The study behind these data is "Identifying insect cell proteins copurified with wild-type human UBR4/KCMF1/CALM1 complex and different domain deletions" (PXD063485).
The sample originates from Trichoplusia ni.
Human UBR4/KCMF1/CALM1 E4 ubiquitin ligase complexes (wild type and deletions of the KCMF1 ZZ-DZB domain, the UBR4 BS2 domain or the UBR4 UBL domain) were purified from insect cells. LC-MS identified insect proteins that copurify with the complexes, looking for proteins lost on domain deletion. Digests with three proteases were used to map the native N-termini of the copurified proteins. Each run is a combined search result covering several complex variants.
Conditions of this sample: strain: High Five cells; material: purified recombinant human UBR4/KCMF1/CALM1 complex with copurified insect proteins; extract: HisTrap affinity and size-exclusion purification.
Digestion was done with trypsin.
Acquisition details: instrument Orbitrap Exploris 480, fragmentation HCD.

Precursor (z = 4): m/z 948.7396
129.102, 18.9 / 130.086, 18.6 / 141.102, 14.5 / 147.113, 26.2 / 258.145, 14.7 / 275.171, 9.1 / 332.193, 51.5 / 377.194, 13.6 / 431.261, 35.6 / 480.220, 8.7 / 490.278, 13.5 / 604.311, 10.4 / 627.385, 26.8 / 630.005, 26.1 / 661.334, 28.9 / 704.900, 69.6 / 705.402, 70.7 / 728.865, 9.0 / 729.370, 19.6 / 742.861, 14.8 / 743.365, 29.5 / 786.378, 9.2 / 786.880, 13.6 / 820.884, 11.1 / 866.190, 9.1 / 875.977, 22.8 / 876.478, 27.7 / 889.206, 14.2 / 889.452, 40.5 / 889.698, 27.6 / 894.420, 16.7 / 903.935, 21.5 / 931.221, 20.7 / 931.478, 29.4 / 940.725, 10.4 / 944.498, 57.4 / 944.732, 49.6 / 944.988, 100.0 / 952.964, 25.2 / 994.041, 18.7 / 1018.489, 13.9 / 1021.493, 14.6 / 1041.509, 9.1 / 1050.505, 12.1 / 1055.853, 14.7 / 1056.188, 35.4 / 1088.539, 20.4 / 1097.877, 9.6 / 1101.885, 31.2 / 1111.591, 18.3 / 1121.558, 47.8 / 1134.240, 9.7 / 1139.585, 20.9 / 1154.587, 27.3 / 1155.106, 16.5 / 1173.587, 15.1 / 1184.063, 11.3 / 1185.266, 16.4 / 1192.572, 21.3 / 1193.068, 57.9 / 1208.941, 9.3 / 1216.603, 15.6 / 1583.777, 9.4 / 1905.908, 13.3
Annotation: 129.10 [y1-H2O] | 130.09 [y1-NH3] | 141.10 [a2] | 147.11 [y1] | 258.15 [y2-NH3] | 275.17 [y2] | 332.19 [y3] | 377.19 [b4] | 431.26 [y4] | 490.28 [b5] | 604.31 [b10^2+] | 627.39 [y6] | 630.01 [y18^3+] | 661.33 [b11^2+] | 704.90 [y13^2+] | 705.40 [y13^2+ isotope] | 742.86 [b12^2+] | 786.38 [b13^2+] | 786.88 [b13^2+ isotope] | 820.88 [b14-H2O^2+] | 875.98 [y17^2+] | 876.48 [y17^2+ isotope] | 894.42 [b15-H2O^2+] | 944.50 [y18^2+] | 952.96 [b16^2+] | 994.04 [y19^2+] | 1021.49 [b17^2+] | 1055.85 [b28^3+] | 1056.19 [b28^3+ isotope] | 1184.06 [b21-NH3^2+] | 1192.57 [b21^2+] | 1193.07 [b21^2+ isotope]
Proposed sequence: APAHLHRFYNNYSSFVHGGLDAPNRETLPVVGQK
Certainty: 0.90
Runners-up: none
Formula: C171H255N51O48 | Calculated mass: 3790.9081 Da | Intensity explained: 54% | Bond coverage: 15 of 33 | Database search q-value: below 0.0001 | From protein: Ras GTPase-activating protein-binding protein 2 (LOC113493164, A0A7E5VES6) | Residues: 27-60 | Order not fixed by the main ion series: A1-H4, H6-N10, S14-F15, G18-D21, A22-L28, P29-V30